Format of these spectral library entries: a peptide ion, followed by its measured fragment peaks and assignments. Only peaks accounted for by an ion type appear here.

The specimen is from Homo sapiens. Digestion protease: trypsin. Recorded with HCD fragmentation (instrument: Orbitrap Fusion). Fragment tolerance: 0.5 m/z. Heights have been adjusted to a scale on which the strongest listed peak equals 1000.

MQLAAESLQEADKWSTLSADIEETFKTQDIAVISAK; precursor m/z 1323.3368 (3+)
1. 1045.60,1000 y10
2. 260.14,971 b2
3. 701.40,953 y7
4. 644.31,889 b6
5. 373.18,813 b3
6. 1173.68,790 y11
7. 305.22,768 y3
8. 587.46,766 y11^2
9. 129.06,687 y1-18
10. 147.17,635 y1
11. 1089.82,588 b29^3 or y20^2
12. 444.30,568 b4
13. 1320.93,548 y12
14. 1727.55,543 y31^2
15. 1033.50,524 y19^2
16. 517.27,484 y5
17. 897.19,449 y16^2
18. 1046.66,448 y10 isotope
19. 954.48,429 b9-18 or y17^2
20. 999.77,423 y27^3
21. 1554.50,421 y28-17^2
22. 1421.68,410 y13
23. 427.25,392 b4-17
24. 416.33,390 a4
25. 826.27,388 b8-18
26. 218.08,373 y2
Chance of being right: 0.99

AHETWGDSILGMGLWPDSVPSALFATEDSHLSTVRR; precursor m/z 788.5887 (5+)
1. 944.21,1000 y17^2 or y26^3
2. 1143.31,442 y21^2
3. 159.14,270 W immonium
4. 760.11,178 y13^2
5. 1037.24,153 y19^2
6. 895.60,120 y16^2
7. 686.54,119 y12^2
8. 1094.75,101 y20^2
9. 762.53,94 y21^3
10. 824.68,89 y22^3
11. 884.40,87 b8
12. 816.70,85 y14^2
13. 866.42,83 b8-18
14. 651.07,77 y11^2
15. 979.39,75 b9-18
16. 399.26,73 b7^2
17. 997.41,72 b9
18. 478.51,66 y8^2
19. 955.54,65 y8
20. 120.20,59 F immonium
21. 1167.49,59 b11
22. 1168.45,42 b11 isotope
23. 678.50,41 b13^2
24. 175.25,40 y1
25. 1110.53,40 b10
26. 1355.58,39 b13
27. 797.46,38 b7
28. 1356.55,35 b13 isotope
29. 1468.64,34 b14
30. 584.41,32 b11^2
31. 442.64,30 b8^2
32. 209.19,29 b2
33. 439.29,29 b4
Chance of being right: 0.99

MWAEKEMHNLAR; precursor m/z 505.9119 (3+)
1. 600.01,1000 y10^2
2. 290.12,693 a2
3. 692.99,477 y11^2
4. 159.10,392 W immonium
5. 610.35,343 y5
6. 473.25,308 y4
7. 870.38,306 y7
8. 741.40,256 y6
9. 564.43,242 y9^2
10. 318.09,223 b2
11. 175.08,209 y1
12. 555.39,128 y9-18^2
13. 871.39,111 y7 isotope
14. 389.24,107 b3
15. 359.18,99 y3
16. 998.57,97 y8
17. 742.31,87 y6 isotope
18. 305.66,66 y5^2
19. 999.65,38 y8 isotope
20. 1127.67,35 y9
Chance of being right: 0.99